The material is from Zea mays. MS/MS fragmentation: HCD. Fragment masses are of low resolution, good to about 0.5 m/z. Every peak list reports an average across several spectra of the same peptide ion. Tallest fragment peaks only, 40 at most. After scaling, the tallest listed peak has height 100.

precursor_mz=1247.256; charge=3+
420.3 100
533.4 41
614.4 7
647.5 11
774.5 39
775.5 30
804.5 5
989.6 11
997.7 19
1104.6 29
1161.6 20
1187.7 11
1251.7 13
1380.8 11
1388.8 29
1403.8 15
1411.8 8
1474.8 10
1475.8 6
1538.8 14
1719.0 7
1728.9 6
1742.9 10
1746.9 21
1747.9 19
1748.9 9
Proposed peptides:
* RIELFDTGNDQVAEGTPVQMASEM(+15.99)SNQELISTGR, high, 90%
Mods: oxidation on M24; Formula: C154H251N45O59S2; Share of listed intensity explained: 79%; Bond coverage: 11 of 33; Order not fixed by the main ion series: R1-D6, T7-D10, Q11-V12, A13-T16, P17-M20, A21-S22, S25-Q27, E28-L29, S31-R34
Assigned peaks:
y4	420.3
y5	533.4
b6	774.5
y7	775.5
y18²⁺	997.7
y10	1104.6
b10	1161.6
y11	1251.7
y12	1380.8
b12	1388.8
y14	1538.8
a16	1719.0
b16-H2O	1728.9
b16	1746.9
b16 isotope	1747.9